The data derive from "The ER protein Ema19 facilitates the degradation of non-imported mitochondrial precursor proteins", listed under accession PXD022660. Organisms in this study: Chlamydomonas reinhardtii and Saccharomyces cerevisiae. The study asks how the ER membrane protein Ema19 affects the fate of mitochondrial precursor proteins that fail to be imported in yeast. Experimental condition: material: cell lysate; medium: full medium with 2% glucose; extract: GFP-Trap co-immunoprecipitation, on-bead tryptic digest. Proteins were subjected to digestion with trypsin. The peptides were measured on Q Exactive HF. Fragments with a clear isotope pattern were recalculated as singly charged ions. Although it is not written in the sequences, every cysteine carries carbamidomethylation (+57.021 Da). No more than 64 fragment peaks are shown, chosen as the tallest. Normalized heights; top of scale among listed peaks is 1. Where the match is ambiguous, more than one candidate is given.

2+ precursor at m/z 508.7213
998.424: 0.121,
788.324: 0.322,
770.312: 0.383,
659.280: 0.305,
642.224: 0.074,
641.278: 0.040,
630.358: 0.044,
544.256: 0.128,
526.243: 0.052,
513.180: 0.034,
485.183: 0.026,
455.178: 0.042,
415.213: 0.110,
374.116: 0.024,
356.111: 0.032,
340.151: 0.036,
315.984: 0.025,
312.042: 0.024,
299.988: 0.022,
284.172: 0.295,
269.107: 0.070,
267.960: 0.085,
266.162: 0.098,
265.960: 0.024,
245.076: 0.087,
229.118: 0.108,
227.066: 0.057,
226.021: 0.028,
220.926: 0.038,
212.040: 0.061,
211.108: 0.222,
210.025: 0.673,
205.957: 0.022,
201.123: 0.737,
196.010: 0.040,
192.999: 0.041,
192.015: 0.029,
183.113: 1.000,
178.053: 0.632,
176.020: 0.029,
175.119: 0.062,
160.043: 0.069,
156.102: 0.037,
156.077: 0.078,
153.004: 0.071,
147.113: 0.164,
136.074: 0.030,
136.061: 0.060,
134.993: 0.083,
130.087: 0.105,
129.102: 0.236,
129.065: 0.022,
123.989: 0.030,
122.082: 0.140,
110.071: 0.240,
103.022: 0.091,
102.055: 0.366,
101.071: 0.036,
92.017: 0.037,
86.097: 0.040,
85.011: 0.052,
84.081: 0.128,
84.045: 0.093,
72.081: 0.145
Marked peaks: {"y1": 147.11, "y2": 284.17, "y3": 415.21, "y4": 544.26, "y5": 659.28, "y6": 788.32, "b2": 229.12, "y1-H2O": 129.10, "y1-NH3": 130.09, "y2-H2O": 266.16, "y4-H2O": 526.24, "y6-H2O": 770.31, "b2-H2O": 211.11, "b3-H2O": 340.15, "b4-H2O": 455.18, "a1": 102.06, "a2": 201.12, "int(ED-H2O)": 227.07, "int(ED)": 245.08, "int(MH)": 269.11, "int(EDE-H2O)": 356.11, "int(EDE)": 374.12, "int(DEMH)": 513.18, "immonium V": 72.08, "immonium E-H2O": 84.05, "immonium K-NH3": 84.08, "immonium H": 110.07}
Hits:
#1 EVEDEMHK (confidence 0.99)
PTMs: none
Elemental formula: C41H65N11O17S
Monoisotopic mass: 1015.4281 Da
Precursor error: -0.0 ppm
Intensity explained: 53%
Species: Saccharomyces cerevisiae
Observed mass: 1015.428 Da